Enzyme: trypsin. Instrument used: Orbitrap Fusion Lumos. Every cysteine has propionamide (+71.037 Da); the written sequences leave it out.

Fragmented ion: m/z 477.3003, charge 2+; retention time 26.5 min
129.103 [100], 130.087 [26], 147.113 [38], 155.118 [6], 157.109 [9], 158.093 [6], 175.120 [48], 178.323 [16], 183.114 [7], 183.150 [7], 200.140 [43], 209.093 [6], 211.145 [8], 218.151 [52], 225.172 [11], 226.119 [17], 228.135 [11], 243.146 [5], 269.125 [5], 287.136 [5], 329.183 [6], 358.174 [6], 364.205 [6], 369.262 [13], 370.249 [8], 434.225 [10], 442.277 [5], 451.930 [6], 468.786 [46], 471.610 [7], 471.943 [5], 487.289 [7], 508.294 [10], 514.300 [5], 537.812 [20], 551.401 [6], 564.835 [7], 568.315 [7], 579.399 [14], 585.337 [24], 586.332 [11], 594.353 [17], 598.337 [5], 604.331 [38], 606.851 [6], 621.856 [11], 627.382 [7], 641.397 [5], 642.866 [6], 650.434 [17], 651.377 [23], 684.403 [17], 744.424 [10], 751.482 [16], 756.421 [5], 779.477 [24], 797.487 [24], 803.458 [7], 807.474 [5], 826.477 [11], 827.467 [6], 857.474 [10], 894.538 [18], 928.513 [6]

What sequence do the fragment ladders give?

Since the precursor at m/z 477.3003 has charge 2+, its neutral mass is 952.586 Da.

y series | from C-terminus | start H2O + H+ (19.018):
y1 175.120: +156.102 = R
y(n) 585.337: +410.217 = an unresolved gap
y(n) 684.403: +99.066 = V
y(n) 797.487: +113.084 = L/I
Delta mass, final y ion to intact peptide (MH+): 156.11 = R

b series (read from the N-terminus; start 1.007, a proton):
b(n) 369.262: +368.255 = an unresolved gap
b(n) 579.399: +210.137 = perhaps L/I + P (order unknown)
b(n) 650.434: +71.035 = A
b(n) 779.477: +129.043 = E
Spacing between the final b ion and MH+ minus water: 156.11 = R

From these steps alone: RLV<gap 210.137>AER. L stands for leucine or isoleucine, which have the same mass.

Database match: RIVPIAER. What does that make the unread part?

210.137: PI, 210.137 by calculation
The peptide's calculated mass is 952.582 Da.

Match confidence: high
Peak labels:
y1-H2O: 157.109
y1-NH3: 158.093
y1: 175.120
y2-NH3: 287.136
y3-NH3: 358.174
b3: 369.262
prec-NH3²⁺: 468.786
a5: 551.401
y5-NH3: 568.315
b5: 579.399
y5: 585.337
b6: 650.434
y6: 684.403
a7: 751.482
b7: 779.477
y7: 797.487